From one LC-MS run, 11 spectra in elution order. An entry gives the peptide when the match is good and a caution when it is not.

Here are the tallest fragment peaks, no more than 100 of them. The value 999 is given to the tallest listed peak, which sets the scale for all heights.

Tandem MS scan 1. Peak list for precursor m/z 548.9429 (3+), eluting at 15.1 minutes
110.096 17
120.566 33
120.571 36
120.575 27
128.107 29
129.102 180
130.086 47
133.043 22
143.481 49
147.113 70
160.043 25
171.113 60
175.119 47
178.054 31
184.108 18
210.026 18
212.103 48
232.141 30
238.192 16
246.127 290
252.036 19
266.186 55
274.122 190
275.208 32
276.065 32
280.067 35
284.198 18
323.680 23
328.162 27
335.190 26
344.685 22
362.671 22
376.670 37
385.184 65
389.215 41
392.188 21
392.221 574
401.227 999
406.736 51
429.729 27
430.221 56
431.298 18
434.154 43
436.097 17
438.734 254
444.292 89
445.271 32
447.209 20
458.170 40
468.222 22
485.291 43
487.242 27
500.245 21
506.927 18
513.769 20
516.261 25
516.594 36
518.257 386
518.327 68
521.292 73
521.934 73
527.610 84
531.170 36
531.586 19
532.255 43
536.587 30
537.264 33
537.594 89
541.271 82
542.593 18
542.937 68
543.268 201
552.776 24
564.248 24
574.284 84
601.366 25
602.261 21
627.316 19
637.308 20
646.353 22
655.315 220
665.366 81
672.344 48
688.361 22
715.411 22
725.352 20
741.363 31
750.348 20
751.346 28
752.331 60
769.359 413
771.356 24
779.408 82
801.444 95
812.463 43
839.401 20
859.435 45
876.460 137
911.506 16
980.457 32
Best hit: (ac)-IRNDNNPNM(ox)SGVKK 70%
What each peak is: y1 +K (147.113); y2 +K (275.208); y4 +GV (431.298); y5 +S (518.327); y6 +M(ox) (665.366); y7 +N (779.408); y8 +P (876.460); y8²⁺ (438.734); y10²⁺ +NN (552.776); b4 (541.271); b5 +N (655.315); b5²⁺ (328.162); b6 +N (769.359); b6²⁺ (385.184); b8 +PN (980.457); b9²⁺ +M(ox) (564.248); y1-H2O (129.102); y1-NH3 (130.086); y6-CH4SO (601.366); y7-CH4SO (715.411); y8-CH4SO (812.463); y8-NH3 (859.435); y8-CH4SO²⁺ (406.736); y8-H2O²⁺ (429.729); y8-NH3²⁺ (430.221); y9-NH3²⁺ (487.242); b5-H2O (637.308); b6-H2O (751.346); b6-NH3 (752.331); b6-NH3²⁺ (376.670); a1 (128.107); a6 (741.363); prec-CH4SO³⁺ (527.610); prec-H2O³⁺ (542.937); prec-NH3³⁺ (543.268); int. PNM(ox)SGV (602.261)

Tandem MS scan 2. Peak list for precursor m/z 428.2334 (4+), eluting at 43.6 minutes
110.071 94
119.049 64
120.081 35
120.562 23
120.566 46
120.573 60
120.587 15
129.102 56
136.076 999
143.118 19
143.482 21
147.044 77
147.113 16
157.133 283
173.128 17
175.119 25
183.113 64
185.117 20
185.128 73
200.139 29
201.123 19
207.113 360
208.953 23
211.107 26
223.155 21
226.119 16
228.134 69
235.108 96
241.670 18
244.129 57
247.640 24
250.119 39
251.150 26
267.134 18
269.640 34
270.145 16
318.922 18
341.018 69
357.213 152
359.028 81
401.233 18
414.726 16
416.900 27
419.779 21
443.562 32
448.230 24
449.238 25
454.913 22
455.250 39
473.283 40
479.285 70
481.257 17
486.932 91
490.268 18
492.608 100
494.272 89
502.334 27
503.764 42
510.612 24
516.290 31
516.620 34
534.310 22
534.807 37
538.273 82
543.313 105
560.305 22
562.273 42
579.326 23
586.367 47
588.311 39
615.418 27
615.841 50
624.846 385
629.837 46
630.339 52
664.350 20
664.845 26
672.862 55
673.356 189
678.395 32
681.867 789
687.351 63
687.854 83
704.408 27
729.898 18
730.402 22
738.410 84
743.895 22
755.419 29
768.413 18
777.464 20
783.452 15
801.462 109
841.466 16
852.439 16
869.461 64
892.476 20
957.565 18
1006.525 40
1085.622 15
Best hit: YALNYQRPPLHID(-h2o)K 90%
PTMs: dehydration on D13 | Protein match: Mitotic chromosome and X-chromosome-associated protein mix-1 (mix-1, Q09591)
What each peak is: y1 +K (147.113); y2 +D(-h2o) (244.129); y3 +I (357.213); y4 +H (494.272); y4²⁺ (247.640); y6 +PL (704.408); y7 +P (801.462); y7²⁺ (401.233); y8 +R (957.565); y8²⁺ (479.285); y9 +Q (1085.622); y9²⁺ (543.313); y10²⁺ +Y (624.846); y10³⁺ (416.900); y11²⁺ +N (681.867); y11³⁺ (454.913); y12²⁺ +L (738.410); y12³⁺ (492.608); y13³⁺ +A (516.290); b2 +YA (235.108); b8²⁺ (503.764); y1-H2O (129.102); y2-H2O (226.119); y7-H2O (783.452); y9-H2O²⁺ (534.310); y10-H2O²⁺ (615.841); y11-H2O²⁺ (672.862); y11-NH3²⁺ (673.356); y12-NH3²⁺ (729.898); a2 (207.113); int. AL-CO (157.133); int. ID(-h2o)-CO (183.113); int. AL (185.128); int. LN-CO (200.139); int. ID(-h2o) (211.107); int. LH-CO (223.155); int. LN (228.134); int. LH (251.150); int. YQR (448.230); int. NYQR (562.273); imm H (110.071); imm Y (136.076); y13³⁺ isotope (516.620); y12-NH3²⁺ isotope (730.402)

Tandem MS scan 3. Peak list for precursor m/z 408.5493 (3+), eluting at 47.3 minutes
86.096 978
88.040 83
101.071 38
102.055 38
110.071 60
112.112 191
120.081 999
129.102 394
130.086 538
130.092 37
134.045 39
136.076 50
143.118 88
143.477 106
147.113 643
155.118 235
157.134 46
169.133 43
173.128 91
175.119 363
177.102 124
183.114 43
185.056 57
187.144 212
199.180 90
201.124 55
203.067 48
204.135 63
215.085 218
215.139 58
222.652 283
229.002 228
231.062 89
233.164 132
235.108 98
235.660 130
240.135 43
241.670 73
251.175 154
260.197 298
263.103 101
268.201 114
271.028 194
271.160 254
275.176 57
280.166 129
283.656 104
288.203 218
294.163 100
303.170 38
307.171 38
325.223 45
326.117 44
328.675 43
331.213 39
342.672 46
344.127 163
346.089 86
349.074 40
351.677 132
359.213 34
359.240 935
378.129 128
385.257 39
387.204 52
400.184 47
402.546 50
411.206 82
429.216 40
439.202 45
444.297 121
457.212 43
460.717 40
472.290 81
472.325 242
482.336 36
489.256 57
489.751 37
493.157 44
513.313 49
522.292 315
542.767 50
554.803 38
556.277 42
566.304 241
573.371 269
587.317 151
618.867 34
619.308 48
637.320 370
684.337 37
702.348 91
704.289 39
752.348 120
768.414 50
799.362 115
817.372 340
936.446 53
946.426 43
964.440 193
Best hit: (+26)-IKGFDDDFIK 85%
PTMs: an acetaldehyde adduct on the N-terminus | Protein match: Zinc finger protein sdc-3 (sdc-3, P34706)
What each peak is: y1 +K (147.113); y2 +I (260.197); y3²⁺ +F (204.135); y4 +D (522.292); y5 +D (637.320); y6 +D (752.348); y9²⁺ +KGF (542.767); b2 +(+26)-IK (268.201); b3 +G (325.223); b4 +F (472.290); b5 +D (587.317); b5²⁺ (294.163); b6 +D (702.348); b6²⁺ (351.677); b7 +D (817.372); b8 +F (964.440); y1-H2O (129.102); y1-NH3 (130.086); y5-H2O (619.308); b2-NH3 (251.175); b6-H2O (684.337); b6-H2O²⁺ (342.672); b7-H2O (799.362); b7-H2O²⁺ (400.184); b8-H2O (946.426); a1 (112.112); a4 (444.297); a8 (936.446); prec-H2O³⁺ (402.546); int. DD-CO (203.067); int. DD (231.062); int. FD-CO (235.108); int. FD (263.103); int. DDD (346.089); int. FDD (378.129); int. FDDD (493.157); imm L/I (86.096); imm D (88.040); imm F (120.081)

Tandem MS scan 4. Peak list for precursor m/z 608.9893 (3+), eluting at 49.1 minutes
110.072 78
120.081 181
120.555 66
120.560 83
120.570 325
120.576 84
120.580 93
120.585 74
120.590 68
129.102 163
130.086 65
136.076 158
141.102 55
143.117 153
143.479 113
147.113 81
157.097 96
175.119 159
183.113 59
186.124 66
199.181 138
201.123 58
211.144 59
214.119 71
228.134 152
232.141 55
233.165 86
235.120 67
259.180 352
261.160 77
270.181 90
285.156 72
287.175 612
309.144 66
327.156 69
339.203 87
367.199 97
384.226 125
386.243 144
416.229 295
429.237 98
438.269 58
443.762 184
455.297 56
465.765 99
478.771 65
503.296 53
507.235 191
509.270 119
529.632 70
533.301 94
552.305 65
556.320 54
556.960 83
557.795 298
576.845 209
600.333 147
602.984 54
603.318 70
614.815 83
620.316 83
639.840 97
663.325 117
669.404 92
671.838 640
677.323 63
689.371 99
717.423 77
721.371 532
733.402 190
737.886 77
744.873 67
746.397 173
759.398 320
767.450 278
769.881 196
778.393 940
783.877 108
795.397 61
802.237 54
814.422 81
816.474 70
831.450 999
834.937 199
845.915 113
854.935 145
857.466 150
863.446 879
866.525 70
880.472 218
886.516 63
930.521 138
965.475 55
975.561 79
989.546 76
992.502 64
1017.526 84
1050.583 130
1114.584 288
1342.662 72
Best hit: VGLNVNNPHFLIM(ox)QGR 99%
PTMs: oxidation on M13 | Protein match: Mitotic chromosome and X-chromosome-associated protein mix-1 (mix-1, Q09591)
What each peak is: y1 +R (175.119); y2 +G (232.141); y4 +M(ox)Q (507.235); y5 +I (620.316); y6 +L (733.402); y7 +F (880.472); y8 +H (1017.526); y8²⁺ (509.270); y9 +P (1114.584); y9²⁺ (557.795); y10²⁺ +N (614.815); y11 +N (1342.662); y11²⁺ (671.838); y12²⁺ +V (721.371); y13²⁺ +N (778.393); y14²⁺ +L (834.937); y14³⁺ (556.960); y15²⁺ +G (863.446); b2 +VG (157.097); b3 +L (270.181); b4 +N (384.226); y5-CH4SO (556.320); y6-CH4SO (669.404); y7-CH4SO (816.474); y9-CH4SO (1050.583); y11-CH4SO²⁺ (639.840); y11-NH3²⁺ (663.325); y12-CH4SO²⁺ (689.371); y13-CH4SO²⁺ (746.397); y13-NH3²⁺ (769.881); y15-CH4SO²⁺ (831.450); y15-NH3²⁺ (854.935); a2 (129.102); prec-H2O³⁺ (602.984); int. NV-CO (186.124); int. NV (214.119); int. LN (228.134); int. FL-CO (233.165); int. PH (235.120); int. FL (261.160); int. GLN (285.156); imm H (110.072); imm F (120.081); prec-H2O³⁺ isotope (603.318)

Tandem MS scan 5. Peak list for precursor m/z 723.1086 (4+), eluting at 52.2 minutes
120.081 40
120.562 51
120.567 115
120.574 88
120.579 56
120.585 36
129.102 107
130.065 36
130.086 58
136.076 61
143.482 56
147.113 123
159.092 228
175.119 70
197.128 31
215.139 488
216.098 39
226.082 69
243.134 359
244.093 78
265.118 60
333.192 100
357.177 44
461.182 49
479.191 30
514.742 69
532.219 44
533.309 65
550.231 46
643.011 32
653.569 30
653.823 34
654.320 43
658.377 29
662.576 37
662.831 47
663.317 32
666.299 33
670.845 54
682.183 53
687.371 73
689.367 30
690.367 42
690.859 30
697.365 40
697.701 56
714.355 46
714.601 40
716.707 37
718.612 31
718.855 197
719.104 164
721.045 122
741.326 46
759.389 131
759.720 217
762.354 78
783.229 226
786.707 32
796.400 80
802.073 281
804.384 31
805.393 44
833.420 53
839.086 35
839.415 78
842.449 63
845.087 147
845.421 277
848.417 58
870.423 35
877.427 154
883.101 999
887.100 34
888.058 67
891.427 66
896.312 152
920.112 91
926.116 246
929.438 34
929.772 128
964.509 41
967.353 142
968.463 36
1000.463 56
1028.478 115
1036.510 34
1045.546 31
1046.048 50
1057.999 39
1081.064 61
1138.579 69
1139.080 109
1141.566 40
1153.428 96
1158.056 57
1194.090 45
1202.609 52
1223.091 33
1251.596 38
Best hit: LENEQDAYSRPLFK(cam)IHQDDSLWK 70%
What each peak is: y1 +K (147.113); y2 +W (333.192); y4 +SL (533.309); y7 +QDD (891.427); y8 +H (1028.478); y8²⁺ (514.742); y9 +I (1141.566); y13²⁺ (842.449); y15³⁺ +SR (643.011); y16²⁺ +Y (1045.546); y16³⁺ (697.365); y17²⁺ +A (1081.064); y17³⁺ (721.045); y18²⁺ +D (1138.579); y18³⁺ (759.389); y19²⁺ +Q (1202.609); y19³⁺ (802.073); y20³⁺ +E (845.087); y21³⁺ +N (883.101); y21⁴⁺ (662.576); y22³⁺ +E (926.116); b2 +LE (243.134); b3 +N (357.177); y1-H2O (129.102); y1-NH3 (130.086); y19-NH3²⁺ (1194.090); a2 (215.139); prec-H2O⁴⁺ (718.612); prec-NH3⁴⁺ (718.855); int. EN-CO (216.098); int. EN-H2O (226.082); int. EN (244.093); imm F (120.081); imm Y (136.076); imm W (159.092); y21⁴⁺ isotope (662.831); y16³⁺ isotope (697.701); prec-NH3⁴⁺ isotope (719.104); y18³⁺ isotope (759.720); y20³⁺ isotope (845.421); y16²⁺ isotope (1046.048); y18²⁺ isotope (1139.080)

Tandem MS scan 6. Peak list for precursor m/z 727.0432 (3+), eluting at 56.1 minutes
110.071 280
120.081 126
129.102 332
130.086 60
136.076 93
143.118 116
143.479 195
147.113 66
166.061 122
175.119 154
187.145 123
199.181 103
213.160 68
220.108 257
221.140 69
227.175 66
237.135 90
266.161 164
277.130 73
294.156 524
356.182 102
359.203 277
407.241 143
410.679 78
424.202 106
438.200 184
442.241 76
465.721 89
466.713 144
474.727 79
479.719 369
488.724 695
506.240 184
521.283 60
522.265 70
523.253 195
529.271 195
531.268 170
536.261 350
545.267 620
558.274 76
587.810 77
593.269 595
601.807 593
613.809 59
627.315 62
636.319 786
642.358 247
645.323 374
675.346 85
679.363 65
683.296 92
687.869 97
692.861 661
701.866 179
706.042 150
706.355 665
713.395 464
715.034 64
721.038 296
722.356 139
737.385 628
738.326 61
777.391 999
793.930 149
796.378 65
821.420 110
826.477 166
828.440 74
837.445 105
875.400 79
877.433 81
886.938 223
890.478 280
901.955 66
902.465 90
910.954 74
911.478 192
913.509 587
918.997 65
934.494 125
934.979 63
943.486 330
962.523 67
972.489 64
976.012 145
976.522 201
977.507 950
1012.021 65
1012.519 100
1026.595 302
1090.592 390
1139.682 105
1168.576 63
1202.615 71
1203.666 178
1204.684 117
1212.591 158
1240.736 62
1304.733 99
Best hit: VH(cam)INGC(cam)HTLLSLALSM(ox)PSR 55%; else (cam)-VHINGC(cam)HTLLSLALSM(ox)PSR 30%
Positional isomers that this scan does not fully resolve.
Protein match: Condensin complex subunit dpy-26 (dpy-26, G5EGE9)
What each peak is, assuming the first: y1 +R (175.119); y3 +PS (359.203); y4 +M(ox) (506.240); y5 +S (593.269); y6 +L (706.355); y7 +A (777.391); y8 +L (890.478); y9 +S (977.507); y10 +L (1090.592); y11 +L (1203.666); y12 +T (1304.733); y16²⁺ (886.938); y17²⁺ +I (943.486); b2 +VH(cam) (294.156); b3 +I (407.241); b4 +N (521.283); b6 +GC(cam) (738.326); b7 +H (875.400); b7²⁺ (438.200); b8²⁺ +T (488.724); b9²⁺ +L (545.267); b10 +L (1202.615); b10²⁺ (601.807); b11²⁺ +S (645.323); b12²⁺ +L (701.866); b13²⁺ +A (737.385); b14²⁺ +L (793.930); b15²⁺ +S (837.445); b16²⁺ +M(ox) (910.954); y4-CH4SO (442.241); y5-CH4SO (529.271); y6-CH4SO (642.358); y7-CH4SO (713.395); y8-CH4SO (826.477); y9-CH4SO (913.509); y10-CH4SO (1026.595); y11-CH4SO (1139.682); y17-NH3²⁺ (934.979); b8-H2O²⁺ (479.719); b9-H2O²⁺ (536.261); b11-H2O²⁺ (636.319); b12-H2O²⁺ (692.861); b15-H2O²⁺ (828.440); b16-H2O²⁺ (901.955); a2 (266.161); prec-H2O³⁺ (721.038); int. LL-CO (199.181); int. LL (227.175); imm H (110.071)

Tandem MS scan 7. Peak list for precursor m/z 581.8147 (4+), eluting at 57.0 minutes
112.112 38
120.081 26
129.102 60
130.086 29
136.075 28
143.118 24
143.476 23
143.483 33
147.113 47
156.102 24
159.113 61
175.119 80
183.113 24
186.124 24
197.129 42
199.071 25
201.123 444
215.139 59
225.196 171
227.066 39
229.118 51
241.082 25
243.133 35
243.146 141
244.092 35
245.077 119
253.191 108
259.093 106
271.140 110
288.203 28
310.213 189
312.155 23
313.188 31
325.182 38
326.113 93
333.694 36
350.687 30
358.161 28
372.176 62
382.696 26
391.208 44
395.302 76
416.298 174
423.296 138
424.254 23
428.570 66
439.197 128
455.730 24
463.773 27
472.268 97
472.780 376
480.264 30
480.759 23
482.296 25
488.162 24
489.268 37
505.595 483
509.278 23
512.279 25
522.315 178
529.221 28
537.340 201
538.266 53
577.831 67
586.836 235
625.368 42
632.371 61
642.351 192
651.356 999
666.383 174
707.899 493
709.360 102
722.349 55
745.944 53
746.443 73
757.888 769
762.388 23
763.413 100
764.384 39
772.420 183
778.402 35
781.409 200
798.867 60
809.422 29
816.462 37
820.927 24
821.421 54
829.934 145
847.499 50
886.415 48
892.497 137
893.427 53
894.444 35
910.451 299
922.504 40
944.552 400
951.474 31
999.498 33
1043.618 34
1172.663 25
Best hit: (+26)-ILGLNEDEIEEVPSKTDLRK 85%
PTMs: an acetaldehyde adduct on the N-terminus | Protein match: Condensin complex subunit capg-1 (capg-1, G5EFJ4)
What each peak is: y1 +K (147.113); y3 +LR (416.298); y5 +TD (632.371); y7 +SK (847.499); y7²⁺ (424.254); y8 +P (944.552); y8²⁺ (472.780); y9 +V (1043.618); y9²⁺ (522.315); y10 +E (1172.663); y10²⁺ (586.836); y11²⁺ +E (651.356); y12²⁺ +I (707.899); y12³⁺ (472.268); y13²⁺ +E (772.420); y14²⁺ +D (829.934); y16²⁺ +NE (951.474); b2 +(+26)-IL (253.191); b3 +G (310.213); b4 +L (423.296); b5 +N (537.340); b6 +E (666.383); b7 +D (781.409); b8 +E (910.451); y1-H2O (129.102); y1-NH3 (130.086); y8-H2O²⁺ (463.773); y10-H2O²⁺ (577.831); y11-H2O²⁺ (642.351); y14-H2O²⁺ (820.927); y14-NH3²⁺ (821.421); y17-NH3²⁺ (999.498); b7-NH3 (764.384); b8-NH3 (893.427); a1 (112.112); a2 (225.196); a4 (395.302); int. VP (197.129); int. EV-CO (201.123); int. EI-CO (215.139); int. ED-H2O (227.066); int. EV (229.118); int. EE-H2O (241.082); int. EI (243.133); int. NE (244.092); int. ED (245.077); int. EE (259.093); int. PSK (313.188); int. DEI (358.161); int. EIE (372.176); int. NEDE (488.162)

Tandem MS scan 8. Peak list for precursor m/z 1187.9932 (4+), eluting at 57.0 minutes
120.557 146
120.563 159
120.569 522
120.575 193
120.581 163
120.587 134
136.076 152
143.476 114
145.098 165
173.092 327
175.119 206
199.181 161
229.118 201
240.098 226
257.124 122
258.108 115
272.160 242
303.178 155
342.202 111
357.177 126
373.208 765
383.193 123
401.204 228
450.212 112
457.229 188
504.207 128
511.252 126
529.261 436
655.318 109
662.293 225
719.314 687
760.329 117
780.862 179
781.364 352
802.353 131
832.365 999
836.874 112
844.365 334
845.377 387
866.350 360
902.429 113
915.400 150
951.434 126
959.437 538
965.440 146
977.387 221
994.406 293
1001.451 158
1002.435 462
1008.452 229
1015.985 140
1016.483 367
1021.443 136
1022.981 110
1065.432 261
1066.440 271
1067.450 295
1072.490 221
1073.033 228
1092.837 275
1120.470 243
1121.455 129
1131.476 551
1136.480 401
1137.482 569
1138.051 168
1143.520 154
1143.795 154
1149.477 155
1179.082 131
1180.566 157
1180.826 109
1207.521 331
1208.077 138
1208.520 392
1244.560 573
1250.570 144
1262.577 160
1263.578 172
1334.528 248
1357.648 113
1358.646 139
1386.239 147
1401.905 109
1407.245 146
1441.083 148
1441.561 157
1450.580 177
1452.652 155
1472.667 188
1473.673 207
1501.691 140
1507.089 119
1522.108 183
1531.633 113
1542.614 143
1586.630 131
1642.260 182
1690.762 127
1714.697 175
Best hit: TAVEQPFDDDFANDYYDEDRYDPN(deam)YEQQLAAAQMGPDM(ox)QR 20%; else TAVEQPFDDDFAN(deam)DYYDEDRYDPNYEQQLAAAQMGPDM(ox)QR 15%; else TAVEQPFDDDFANDYYDEDRYDPNYEQQ(deam)LAAAQMGPDM(ox)QR 15%; else TAVEQPFDDDFANDYYDEDRYDPNYEQQLAAAQ(deam)MGPDM(ox)QR 15%
Positional isomers that this scan does not fully resolve.
What each peak is, assuming the first: y1 +R (175.119); y2 +Q (303.178); y3 +M(ox) (450.212); y5 +PD (662.293); y6 +G (719.314); y10 (1120.470); y14²⁺ (780.862); y15²⁺ +E (845.377); b2 +TA (173.092); b3 +V (272.160); b4 +E (401.204); b5 +Q (529.261); y6-CH4SO (655.318); y15-NH3²⁺ (836.874); b4-H2O (383.193); b5-H2O (511.252); b22-NH3²⁺ (1334.528); b25-NH3²⁺ (1522.108); b26-NH3²⁺ (1586.630); a2 (145.098); a4 (373.208); int. VEQ (357.177); imm Y (136.076)

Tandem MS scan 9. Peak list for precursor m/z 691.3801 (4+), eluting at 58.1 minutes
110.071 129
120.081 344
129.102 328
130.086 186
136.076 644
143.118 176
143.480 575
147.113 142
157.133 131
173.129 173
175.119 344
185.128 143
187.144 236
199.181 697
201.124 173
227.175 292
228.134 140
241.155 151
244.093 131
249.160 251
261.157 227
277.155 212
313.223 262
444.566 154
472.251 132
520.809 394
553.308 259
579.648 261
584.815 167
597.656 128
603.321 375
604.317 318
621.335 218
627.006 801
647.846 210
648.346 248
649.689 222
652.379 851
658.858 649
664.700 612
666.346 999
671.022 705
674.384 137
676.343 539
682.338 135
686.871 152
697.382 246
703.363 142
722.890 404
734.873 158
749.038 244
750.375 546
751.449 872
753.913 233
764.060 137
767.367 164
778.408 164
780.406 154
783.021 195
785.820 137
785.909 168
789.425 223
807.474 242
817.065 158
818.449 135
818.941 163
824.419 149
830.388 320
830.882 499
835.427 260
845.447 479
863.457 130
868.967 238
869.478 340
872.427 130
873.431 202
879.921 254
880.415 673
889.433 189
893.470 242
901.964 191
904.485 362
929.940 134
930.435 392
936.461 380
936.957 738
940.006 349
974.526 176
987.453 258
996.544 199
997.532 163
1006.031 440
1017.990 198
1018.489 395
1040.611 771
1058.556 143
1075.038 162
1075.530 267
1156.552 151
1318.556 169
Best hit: IRPADVVPETIM(ox)TKIGAHIDDIVNK isolated at M+1 85%
PTMs: oxidation on M12 | Protein match: Condensin complex subunit dpy-26 (dpy-26, G5EGE9)
What each peak is: y1 +K (147.113); y2 +N (261.157); y6 (703.363); y14²⁺ (785.909); y18²⁺ (1006.031); y18³⁺ (671.022); b5 (553.308); b5²⁺ (277.155); b6 +V (652.379); b7 +V (751.449); b16²⁺ (869.478); y1-H2O (129.102); y1-NH3 (130.086); y14-CH4SO²⁺ (753.913); b3-H2O²⁺ (175.119); prec-NH3⁴⁺ (686.871); imm H (110.071)

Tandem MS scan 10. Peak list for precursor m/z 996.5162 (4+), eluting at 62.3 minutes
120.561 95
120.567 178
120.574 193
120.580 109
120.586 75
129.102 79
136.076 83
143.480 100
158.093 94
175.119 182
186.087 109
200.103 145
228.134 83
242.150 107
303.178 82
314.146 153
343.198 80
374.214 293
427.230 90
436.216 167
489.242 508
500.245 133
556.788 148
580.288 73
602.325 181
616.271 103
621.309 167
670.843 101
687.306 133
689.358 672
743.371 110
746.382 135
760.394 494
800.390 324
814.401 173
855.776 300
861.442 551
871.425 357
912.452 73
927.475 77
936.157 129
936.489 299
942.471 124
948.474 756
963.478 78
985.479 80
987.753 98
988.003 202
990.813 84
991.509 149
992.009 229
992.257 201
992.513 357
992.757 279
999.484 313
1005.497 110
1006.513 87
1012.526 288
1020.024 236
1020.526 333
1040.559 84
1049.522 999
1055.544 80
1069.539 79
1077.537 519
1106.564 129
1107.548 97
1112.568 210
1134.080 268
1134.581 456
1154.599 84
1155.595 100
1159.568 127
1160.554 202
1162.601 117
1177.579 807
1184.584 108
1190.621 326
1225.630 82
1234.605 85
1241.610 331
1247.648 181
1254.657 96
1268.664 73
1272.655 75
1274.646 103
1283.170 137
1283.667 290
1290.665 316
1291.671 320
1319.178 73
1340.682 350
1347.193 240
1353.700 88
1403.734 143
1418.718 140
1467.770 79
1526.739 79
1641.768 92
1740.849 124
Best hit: RSEAD(cam)ALAQLEVGEDVKGIDIINAQLQTSTASIDAQR 35%; else RSE(cam)ADALAQLEVGEDVKGIDIINAQLQTSTASIDAQR 30%
Positional isomers that this scan does not fully resolve.
What each peak is, assuming the first: y1 +R (175.119); y2 +Q (303.178); y3 +A (374.214); y4 +D (489.242); y5 +I (602.325); y6 +S (689.358); y7 +A (760.394); y8 +T (861.442); y9 +S (948.474); y10 +T (1049.522); y11 +Q (1177.579); y12 +L (1290.665); y13 +Q (1418.718); b5 (616.271); b6 +A (687.306); b7 +L (800.390); b8 +A (871.425); b8²⁺ (436.216); b9 +Q (999.484); b9²⁺ (500.245); b10 +L (1112.568); b10²⁺ (556.788); b11 +E (1241.610); b11²⁺ (621.309); b12 +V (1340.682); b12²⁺ (670.843); b14 +GE (1526.739); b15 +D (1641.768); b16 +V (1740.849); b18²⁺ +KG (963.478); b19²⁺ +I (1020.024); b20²⁺ +D (1077.537); b21²⁺ +I (1134.080); b22²⁺ +I (1190.621); b23²⁺ +N (1247.648); b24²⁺ +A (1283.170); b24³⁺ (855.776); b25²⁺ +Q (1347.193); b26²⁺ +L (1403.734); b26³⁺ (936.157); b27²⁺ +Q (1467.770); b28³⁺ +T (1012.526); y1-NH3 (158.093); y7-NH3 (743.371); y11-H2O (1159.568); y11-NH3 (1160.554); y11-H2O²⁺ (580.288); y12-H2O (1272.655); b24-NH3²⁺ (1274.646); prec-H2O⁴⁺ (992.009); prec-NH3⁴⁺ (992.257); int. NA (186.087); int. AQ (200.103); int. IN (228.134); int. QL (242.150); int. NAQ (314.146); int. DVK (343.198); int. INAQ (427.230); b26³⁺ isotope (936.489); prec-NH3⁴⁺ isotope (992.513); prec-NH3⁴⁺ 2nd isotope (992.757); b19²⁺ isotope (1020.526); b21²⁺ isotope (1134.581); b24²⁺ isotope (1283.667); y12 isotope (1291.671)

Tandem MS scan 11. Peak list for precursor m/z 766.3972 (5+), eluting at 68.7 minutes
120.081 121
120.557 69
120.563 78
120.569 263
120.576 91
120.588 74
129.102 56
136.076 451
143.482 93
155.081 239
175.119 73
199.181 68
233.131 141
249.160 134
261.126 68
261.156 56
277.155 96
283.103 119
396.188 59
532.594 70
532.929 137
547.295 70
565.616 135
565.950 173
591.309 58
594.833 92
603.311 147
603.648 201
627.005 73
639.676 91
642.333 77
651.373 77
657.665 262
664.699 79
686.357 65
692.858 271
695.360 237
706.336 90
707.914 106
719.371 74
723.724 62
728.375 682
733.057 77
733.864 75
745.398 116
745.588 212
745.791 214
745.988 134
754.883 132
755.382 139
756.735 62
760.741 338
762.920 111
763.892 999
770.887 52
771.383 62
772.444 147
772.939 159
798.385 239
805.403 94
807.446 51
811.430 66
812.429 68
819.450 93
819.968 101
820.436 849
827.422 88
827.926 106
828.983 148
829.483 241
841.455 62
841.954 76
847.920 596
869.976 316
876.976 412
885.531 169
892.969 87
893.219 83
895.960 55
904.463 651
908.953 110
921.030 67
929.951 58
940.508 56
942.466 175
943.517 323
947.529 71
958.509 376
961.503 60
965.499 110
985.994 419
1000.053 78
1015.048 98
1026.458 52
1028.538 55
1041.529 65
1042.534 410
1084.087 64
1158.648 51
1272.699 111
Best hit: unidentified

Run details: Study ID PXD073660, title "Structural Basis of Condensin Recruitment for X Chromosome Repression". Organism: Caenorhabditis elegans. Experimental condition: treatment: BS3 cross-linking; dose: 0.5 mM BS3; extract: in-gel trypsin digest of cross-linked bands. Digestion was done with trypsin. Which instrument? Orbitrap Ascend.